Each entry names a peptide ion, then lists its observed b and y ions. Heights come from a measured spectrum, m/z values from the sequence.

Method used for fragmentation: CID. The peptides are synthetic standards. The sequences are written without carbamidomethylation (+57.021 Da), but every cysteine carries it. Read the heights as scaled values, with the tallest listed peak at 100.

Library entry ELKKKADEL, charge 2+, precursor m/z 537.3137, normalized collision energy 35
<pre>
471.766(100%) <b8^2>
472.792(62%) <y8^2>
703.398(50%) <y6>
243.134(38%) <b2>
416.250(25%) <y7^2>
813.483(25%) <b7>
499.324(12%) <b4>
831.493(12%) <y7>
</pre>

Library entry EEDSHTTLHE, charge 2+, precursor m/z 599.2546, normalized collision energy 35
<pre>
525.728(100%) <b9^2>
737.358(36%) <y6>
285.119(32%) <y2>
534.733(27%) <y9^2>
470.212(20%) <y8^2>
499.251(18%) <y4>
913.390(18%) <b8>
412.698(16%) <y7^2>
939.417(16%) <y8>
824.390(12%) <y7>
398.203(9%) <y3>
461.151(8%) <b4>
699.258(7%) <b6>
369.182(6%) <y6^2>
800.306(4%) <b7>
259.092(3%) <b2>
374.119(3%) <b3>
1050.449(2%) <b9>
</pre>

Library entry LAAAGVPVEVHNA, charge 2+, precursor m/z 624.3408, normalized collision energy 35
<pre>
765.389(100%) <y7>
483.293(50%) <b6>
579.817(18%) <b12^2>
921.479(12%) <y9>
580.345(8%) <b7>
532.280(6%) <y11^2>
864.457(5%) <y8>
384.224(4%) <b5>
522.795(4%) <b11^2>
256.166(3%) <b3>
327.203(3%) <b4>
341.157(3%) <y3>
992.516(3%) <y10>
440.225(2%) <y4>
569.268(2%) <y5>
679.414(2%) <b8>
808.456(2%) <b9>
907.525(2%) <b10>
1063.553(2%) <y11>
668.336(1%) <y6>
</pre>

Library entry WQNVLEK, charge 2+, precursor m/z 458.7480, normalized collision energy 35
<pre>
602.351(100%) <y5>
315.145(33%) <b2>
730.409(29%) <y6>
389.239(11%) <y3>
770.383(9%) <b6>
147.113(8%) <y1>
488.308(8%) <y4>
276.155(6%) <y2>
528.257(6%) <b4>
429.188(5%) <b3>
641.341(4%) <b5>
365.708(2%) <y6^2>
</pre>

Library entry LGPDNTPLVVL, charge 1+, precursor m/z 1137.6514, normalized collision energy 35
<pre>
1006.557(100%) <b10>
907.488(64%) <b9>
540.376(38%) <y5>
967.546(36%) <y9>
598.283(14%) <b6>
808.420(8%) <b8>
641.423(7%) <y6>
1024.567(6%) <y10>
695.336(4%) <b7>
383.193(2%) <b4>
497.235(2%) <b5>
755.466(2%) <y7>
</pre>

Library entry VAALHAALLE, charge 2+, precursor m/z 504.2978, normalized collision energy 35
<pre>
860.535(100%) <b9>
747.451(74%) <b8>
261.145(32%) <y2>
430.771(30%) <b9^2>
634.367(27%) <b7>
837.483(21%) <y8>
374.229(17%) <y3>
148.060(12%) <y1>
419.245(5%) <y8^2>
454.764(5%) <y9^2>
171.113(4%) <b2>
445.266(4%) <y4>
492.293(4%) <b5>
653.362(4%) <y6>
563.330(3%) <b6>
766.446(3%) <y7>
908.520(3%) <y9>
242.150(2%) <b3>
516.303(2%) <y5>
327.184(1%) <y6^2>
</pre>